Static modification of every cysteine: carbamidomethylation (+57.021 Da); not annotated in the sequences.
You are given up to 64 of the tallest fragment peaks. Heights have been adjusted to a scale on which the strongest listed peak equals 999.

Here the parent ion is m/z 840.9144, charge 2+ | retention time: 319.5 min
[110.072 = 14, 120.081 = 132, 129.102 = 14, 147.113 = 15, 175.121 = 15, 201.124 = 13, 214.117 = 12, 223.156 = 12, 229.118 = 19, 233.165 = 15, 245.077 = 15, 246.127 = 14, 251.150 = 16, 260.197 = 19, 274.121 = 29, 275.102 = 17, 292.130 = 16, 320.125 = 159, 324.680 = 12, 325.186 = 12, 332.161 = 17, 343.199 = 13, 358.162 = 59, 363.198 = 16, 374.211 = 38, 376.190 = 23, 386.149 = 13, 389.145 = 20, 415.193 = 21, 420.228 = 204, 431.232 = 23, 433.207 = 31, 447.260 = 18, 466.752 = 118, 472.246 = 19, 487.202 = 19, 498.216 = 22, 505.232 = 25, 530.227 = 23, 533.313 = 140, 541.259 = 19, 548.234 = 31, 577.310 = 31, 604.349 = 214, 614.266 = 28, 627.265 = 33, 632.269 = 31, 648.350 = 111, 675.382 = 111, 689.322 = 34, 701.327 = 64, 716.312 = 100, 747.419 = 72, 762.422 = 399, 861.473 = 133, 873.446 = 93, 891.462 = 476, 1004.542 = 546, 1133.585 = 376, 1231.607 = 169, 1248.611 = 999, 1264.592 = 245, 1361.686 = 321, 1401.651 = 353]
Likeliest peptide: DGFLDELESAALCLK
P(correct): 99%
Modified residues: only the fixed ones
Formula: C73H117N17O26S
Precursor mass error: +3.9 ppm
Cleavages seen: 12 of 14
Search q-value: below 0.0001
Protein: HEAT repeat-containing protein (BN1205_024070, B9PGR6)
Residues: 710-724
Protein's organism: Toxoplasma gondii
Fragment annotation: 1248.611: y11, 1004.542: y9, 891.462: y8, 762.422: y7, 1133.585: y10, 1361.686: y12, 604.349: y5, 420.228: y3, 1231.607: y11-17, 320.125: b3, 533.313: y4, 120.081: immonium F, 675.382: y6, 873.446: y8-18, 358.162: internal LDE, 433.207: b4, 548.234: b5, 274.121: internal LC, 505.232: internal FLDE, 530.227: b5-18, 376.190: internal FLD, 415.193: b4-18, 229.118: internal LD, 487.202: internal DELE, 260.197: y2, 292.130: a3, 147.113: y1, 245.077: internal DE, 129.102: y1-18, 246.127: internal LC-28, 343.199: internal SAAL, 201.124: internal LD-28

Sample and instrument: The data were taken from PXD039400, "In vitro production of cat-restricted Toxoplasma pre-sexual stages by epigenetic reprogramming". The study's record names Homo sapiens and Toxoplasma gondii RH. Conditions of this sample: strain: RH AP2XII-1 mAID / AP2XI-2 mAID; material: infected human foreskin fibroblast cells; genotype: AP2XII-1 and AP2XI-2 conditional double knockdown (auxin-inducible degron); treatment: indole-3-acetic acid (AP2 depletion); time: 48 h; medium: DMEM with 10% fetal bovine serum. Protein cleavage by trypsin. Analysis was carried out on Q Exactive HF.